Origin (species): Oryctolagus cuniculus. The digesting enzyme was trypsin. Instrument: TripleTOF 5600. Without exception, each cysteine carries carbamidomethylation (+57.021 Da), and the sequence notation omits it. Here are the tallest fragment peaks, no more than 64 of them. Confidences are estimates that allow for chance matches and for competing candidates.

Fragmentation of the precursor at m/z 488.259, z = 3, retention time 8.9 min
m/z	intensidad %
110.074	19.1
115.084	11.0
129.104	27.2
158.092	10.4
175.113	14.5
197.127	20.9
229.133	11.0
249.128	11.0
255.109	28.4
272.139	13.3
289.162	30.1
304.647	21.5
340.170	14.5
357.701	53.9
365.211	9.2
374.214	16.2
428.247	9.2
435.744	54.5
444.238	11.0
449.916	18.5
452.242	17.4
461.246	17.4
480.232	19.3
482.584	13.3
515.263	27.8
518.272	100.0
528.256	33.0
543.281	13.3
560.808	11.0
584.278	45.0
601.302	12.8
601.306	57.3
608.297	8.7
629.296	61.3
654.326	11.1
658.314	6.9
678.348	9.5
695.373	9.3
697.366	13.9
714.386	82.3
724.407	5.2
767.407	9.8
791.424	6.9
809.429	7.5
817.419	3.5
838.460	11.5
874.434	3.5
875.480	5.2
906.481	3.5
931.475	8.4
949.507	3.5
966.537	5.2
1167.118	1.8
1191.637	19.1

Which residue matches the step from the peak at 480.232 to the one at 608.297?
Subtraction gives 128.065, which matches the residue mass of glutamine (Q) (128.059).

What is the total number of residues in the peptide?
A total of 12 residues.

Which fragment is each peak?
110.074  imm(H)
158.092  y1-NH3
249.128  y4-H2O++
255.109  b2-NH3
272.139  b2
289.162  y2
304.647  b5++
340.170  b6++
428.247  y7++
452.242  a4
480.232  b4
482.584  precursor-NH3+++
515.263  y4
560.808  y9++
608.297  b5
654.326  y5-NH3
767.407  y6-NH3
838.460  y7-NH3
931.475  b8-NH3
966.537  y8-NH3
1191.637  y10

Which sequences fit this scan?
DRAHQALRPENR 0.99